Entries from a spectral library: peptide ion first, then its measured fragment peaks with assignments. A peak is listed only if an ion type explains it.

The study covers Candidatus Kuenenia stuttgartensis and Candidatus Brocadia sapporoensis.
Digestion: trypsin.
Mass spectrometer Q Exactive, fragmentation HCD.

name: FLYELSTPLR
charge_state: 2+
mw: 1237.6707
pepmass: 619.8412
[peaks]
120.081 = 999 imm. F
136.075 = 525 imm. Y
158.092 = 33 y1-NH3
175.119 = 164 y1
183.149 = 46 internal-PL-CO
201.123 = 31 internal-LS
211.144 = 38 internal-PL
215.139 = 28 internal-EL-CO
233.164 = 703 a2
243.133 = 34 internal-EL
249.159 = 82 internal-LY-CO
261.159 = 334 b2
265.118 = 170 internal-YE-CO
277.154 = 37 internal-LY
293.112 = 217 internal-YE
368.228 = 202 y3-NH3
385.255 = 121 y3
406.196 = 60 internal-LYE
486.302 = 108 y4
573.334 = 376 y5
686.418 = 406 y6
797.450 = 58 y7-H2O
815.460 = 298 y7
978.523 = 522 y8
1091.607 = 30 y9
Certainty: high, 99%

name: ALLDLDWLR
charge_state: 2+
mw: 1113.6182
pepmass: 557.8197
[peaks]
86.097 = 999 imm. L/I
157.134 = 832 a2
158.093 = 16 y1-NH3
159.092 = 56 imm. W
175.120 = 180 y1
185.129 = 410 b2
199.181 = 55 internal-LL-CO
201.124 = 61 internal-LD-CO
227.176 = 18 internal-LL
229.119 = 83 internal-LD
271.177 = 31 y2-NH3
288.204 = 36 y2
298.214 = 16 b3
302.115 = 23 internal-DW
342.203 = 24 internal-LLD
344.146 = 22 internal-DLD
413.240 = 19 b4
415.199 = 22 internal-LDW
457.259 = 21 y3-NH3
474.284 = 265 y3
530.225 = 15 internal-DLDW
572.285 = 11 y4-NH3
589.311 = 101 y4
702.396 = 235 y5
800.398 = 12 y6-NH3
817.423 = 271 y6
930.507 = 215 y7
Certainty: high, 99%

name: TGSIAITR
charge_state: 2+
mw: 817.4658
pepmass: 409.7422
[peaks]
60.046 = 69 imm. S
74.061 = 265 a1
86.097 = 999 imm. L/I
131.082 = 117 a2
159.077 = 166 b2
175.120 = 145 y1
228.099 = 81 b3-H2O
246.109 = 72 b3
389.253 = 88 y3
460.289 = 300 y4
573.376 = 71 y5
660.404 = 60 y6
Certainty: high, 99%

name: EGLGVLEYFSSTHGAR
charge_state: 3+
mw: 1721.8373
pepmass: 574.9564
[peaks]
120.081 = 999 imm. F
136.076 = 884 imm. Y
171.113 = 112 internal-GL
175.120 = 440 y1
187.072 = 159 b2
215.140 = 629 internal-LE-CO
243.134 = 535 internal-LE
282.146 = 216 b3-H2O
303.179 = 120 y3
339.168 = 309 b4-H2O
440.239 = 143 y4
628.323 = 161 y6
715.350 = 505 y7
862.416 = 299 y8
1025.484 = 217 y9
Certainty: high, 99%